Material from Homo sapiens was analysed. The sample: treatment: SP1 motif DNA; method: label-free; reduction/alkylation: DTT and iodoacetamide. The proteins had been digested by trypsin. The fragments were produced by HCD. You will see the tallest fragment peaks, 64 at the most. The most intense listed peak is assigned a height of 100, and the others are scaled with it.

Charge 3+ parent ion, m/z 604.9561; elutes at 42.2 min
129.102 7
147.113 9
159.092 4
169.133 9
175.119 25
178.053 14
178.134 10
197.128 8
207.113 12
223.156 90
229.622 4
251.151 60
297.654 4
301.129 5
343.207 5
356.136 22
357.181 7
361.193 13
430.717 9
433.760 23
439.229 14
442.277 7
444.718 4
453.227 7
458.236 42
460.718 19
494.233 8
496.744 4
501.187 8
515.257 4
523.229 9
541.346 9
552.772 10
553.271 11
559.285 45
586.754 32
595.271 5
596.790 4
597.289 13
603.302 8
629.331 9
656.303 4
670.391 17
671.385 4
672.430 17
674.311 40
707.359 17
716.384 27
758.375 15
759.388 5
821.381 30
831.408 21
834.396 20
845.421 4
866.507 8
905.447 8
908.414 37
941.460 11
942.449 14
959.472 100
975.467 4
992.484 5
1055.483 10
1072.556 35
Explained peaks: 175.119 y1, 458.236 y4, 229.622 y4²⁺, 559.285 y5, 674.311 y6, 821.381 y7, 908.414 y8, 1055.483 y9, 629.331 b5, 758.375 b6, 905.447 b7, 453.227 b7²⁺, 992.484 b8, 496.744 b8²⁺, 656.303 y6-H2O, 444.718 b7-NH3²⁺
Sequence: RKSEQEFSFDTPADR (almost certain)
Precursor error: +1.4 ppm | Bonds covered: 8 of 14 | Source protein: Protein SCAF11 (SCAF11, Q99590) | Position in protein: 1125-1139 | Residues whose order the peaks leave open: R1-Q5, P12-D14